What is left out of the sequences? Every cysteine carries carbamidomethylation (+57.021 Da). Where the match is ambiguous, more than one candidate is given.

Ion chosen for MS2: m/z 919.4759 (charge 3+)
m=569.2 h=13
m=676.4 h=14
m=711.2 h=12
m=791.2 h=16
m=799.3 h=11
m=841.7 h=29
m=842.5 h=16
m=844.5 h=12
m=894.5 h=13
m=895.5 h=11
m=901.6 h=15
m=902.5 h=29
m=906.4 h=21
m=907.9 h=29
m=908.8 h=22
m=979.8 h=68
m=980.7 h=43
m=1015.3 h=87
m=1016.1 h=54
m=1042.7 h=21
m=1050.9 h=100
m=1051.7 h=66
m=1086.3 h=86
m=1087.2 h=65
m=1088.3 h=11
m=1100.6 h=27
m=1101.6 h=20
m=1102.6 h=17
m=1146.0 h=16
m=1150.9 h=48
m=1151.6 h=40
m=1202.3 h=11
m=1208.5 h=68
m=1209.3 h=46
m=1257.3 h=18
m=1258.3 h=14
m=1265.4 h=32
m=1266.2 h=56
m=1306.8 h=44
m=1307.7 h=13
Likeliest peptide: GGLNDEAAALYTMVHLPNQVTAFVPK
Match confidence: probable
Molecular formula: C124H194N32O37S | Theoretical neutral mass: 2755.4003 Da | Precursor neutral mass: 2755.406 Da | Residues whose order the peaks leave open: G1-L3, L10-Y11, M13-L16, P17-V24, P25-K26
Fragment assignments: {"1050.9": "y19++", "1015.3": "y18++", "1086.3": "y20++", "1208.5": "y22++", "979.8": "y17++", "1150.9": "y21++", "1265.4": "y23++", "841.7": "y15++", "1100.6": "y10", "1101.6": "y10 isotope", "1257.3": "b24++", "791.2": "y14++", "569.2": "b6-NH3", "894.5": "b10-H2O or y25-H2O+++", "799.3": "b9"}

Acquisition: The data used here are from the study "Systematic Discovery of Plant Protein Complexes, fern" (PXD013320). The sample derives from Ceratopteris richardii. Conditions of this sample: run type: fraction series; material: frond extract; extract: native extract, size exclusion chromatography. Enzymatic digestion was performed using trypsin. Measured on Orbitrap Fusion. Fragment masses are of low resolution, good to about 0.5 m/z.